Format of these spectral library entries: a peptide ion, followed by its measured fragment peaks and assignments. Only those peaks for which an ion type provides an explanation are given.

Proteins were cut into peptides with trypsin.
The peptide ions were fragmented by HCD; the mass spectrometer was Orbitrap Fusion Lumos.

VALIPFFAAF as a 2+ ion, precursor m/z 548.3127
120.080 81 immonium F
143.081 5 int. AA
143.117 17 a2
166.085 100 y1
171.112 50 b2
183.148 11 int. IP-CO
211.143 7 int. IP
217.132 27 int. PF-CO
219.112 13 y2-H2O
237.122 52 y2
245.127 54 int. PF
284.195 90 b3
290.148 11 y3-H2O
366.180 6 int. FFA
369.284 17 a4
392.195 79 int. PFF
397.279 27 b4
463.232 59 int. PFFA
494.331 8 b5
534.268 38 int. PFFAA
641.398 35 b6
699.346 15 y6
788.463 14 b7
How sure: very strong, 99%